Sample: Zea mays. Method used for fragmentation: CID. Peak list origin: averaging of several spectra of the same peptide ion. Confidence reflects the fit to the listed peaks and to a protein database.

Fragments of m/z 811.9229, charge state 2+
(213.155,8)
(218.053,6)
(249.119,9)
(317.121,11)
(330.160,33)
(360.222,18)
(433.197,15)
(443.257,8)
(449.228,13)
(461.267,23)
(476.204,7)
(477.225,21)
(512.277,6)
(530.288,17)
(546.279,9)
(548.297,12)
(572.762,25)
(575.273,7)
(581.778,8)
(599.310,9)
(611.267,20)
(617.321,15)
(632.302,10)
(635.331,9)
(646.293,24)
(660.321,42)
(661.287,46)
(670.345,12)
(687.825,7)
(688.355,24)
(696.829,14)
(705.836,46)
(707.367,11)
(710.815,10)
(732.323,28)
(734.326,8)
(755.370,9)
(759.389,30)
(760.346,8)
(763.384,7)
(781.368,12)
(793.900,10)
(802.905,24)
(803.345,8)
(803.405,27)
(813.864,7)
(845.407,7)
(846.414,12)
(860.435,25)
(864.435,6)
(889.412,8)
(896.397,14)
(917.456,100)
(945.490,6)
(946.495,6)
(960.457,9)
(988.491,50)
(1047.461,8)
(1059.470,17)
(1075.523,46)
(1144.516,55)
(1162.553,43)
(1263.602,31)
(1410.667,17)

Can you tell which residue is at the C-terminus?
R, arginine.

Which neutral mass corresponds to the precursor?
Mass (neutral) 1621.831 Da, computed as (m/z − 1.00728) × 2.

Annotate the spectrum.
{"917.456": "y8", "988.491": "y9", "705.836": "y13++", "1075.523": "y10", "1162.553": "y11", "660.321": "y5", "1263.602": "y12", "759.389": "y6", "803.405": "precursor-NH3++", "860.435": "y7", "802.905": "precursor-H2O++", "688.355": "b7-H2O", "461.267": "b4", "360.222": "b3", "530.288": "b5-H2O", "1410.667": "y13", "617.321": "b6-H2O", "433.197": "y3", "696.829": "y13-H2O++", "846.414": "b9-H2O", "548.297": "b5", "632.302": "y12++", "249.119": "int(FT)", "546.279": "y4", "635.331": "b6", "755.370": "y14++", "213.155": "b2", "581.778": "y11++", "443.257": "b4-H2O", "763.384": "b8", "946.495": "b10-H2O 13C", "945.490": "b10-H2O", "864.435": "b9"}

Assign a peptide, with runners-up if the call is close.
IVFTSSAGTVNLEER
Match confidence: 99%